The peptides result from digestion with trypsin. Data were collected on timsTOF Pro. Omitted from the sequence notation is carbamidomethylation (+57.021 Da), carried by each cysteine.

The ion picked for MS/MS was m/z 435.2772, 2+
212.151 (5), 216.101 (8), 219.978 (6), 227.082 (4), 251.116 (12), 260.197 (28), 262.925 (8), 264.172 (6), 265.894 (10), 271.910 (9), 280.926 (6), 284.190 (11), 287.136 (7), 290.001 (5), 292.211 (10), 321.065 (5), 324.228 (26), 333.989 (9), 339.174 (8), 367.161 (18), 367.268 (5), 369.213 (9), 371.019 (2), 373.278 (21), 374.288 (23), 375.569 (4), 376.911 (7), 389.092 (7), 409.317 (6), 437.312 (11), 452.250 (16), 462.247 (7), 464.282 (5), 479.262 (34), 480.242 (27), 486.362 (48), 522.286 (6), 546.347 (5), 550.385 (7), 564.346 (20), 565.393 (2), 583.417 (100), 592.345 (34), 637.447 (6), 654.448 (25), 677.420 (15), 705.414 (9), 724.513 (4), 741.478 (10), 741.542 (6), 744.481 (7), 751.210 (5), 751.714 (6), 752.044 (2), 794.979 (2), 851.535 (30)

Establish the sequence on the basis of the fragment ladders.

The uncharged mass of the precursor at m/z 435.2772 (2+) is 868.540 Da.

y series (read from the C-terminus; start 19.018, water plus a proton):
y2 260.197: +241.179 = a gap that fits K + L/I (order open)
y3 373.278: +113.081 = L/I
y4 486.362: +113.084 = L/I
y5 583.417: +97.055 = P
y6 654.448: +71.031 = A
y7 741.478: +87.030 = S
MH+ exceeds the last y ion by 128.07, corresponding to Q

b series from the N-terminal end, starting value H+ (1.007):
b2 216.101: +215.094 = a gap that fits N + T, or Q + S (order open)
b3 287.136: +71.035 = A

These singly charged ions give only part of the sequence: QSAPLL[241.179 Da]. Read L as L or I.

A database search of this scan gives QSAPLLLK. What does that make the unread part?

LK weighs 241.179, for the gap of 241.179.
Total: 868.538 Da calculated, 868.540 Da from the precursor.

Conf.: very strong, 99%
Peak assignments: [(216.101, "b2"), (260.197, "y2"), (287.136, "b3"), (292.211, "y5++"), (324.228, "internal PLL"), (367.161, "b4-NH3"), (369.213, "internal SAPL"), (373.278, "y3"), (437.312, "internal PLLL"), (479.262, "b5-H2O"), (480.242, "b5-NH3"), (486.362, "y4"), (583.417, "y5"), (592.345, "b6-H2O"), (654.448, "y6"), (705.414, "b7-H2O"), (741.478, "y7")]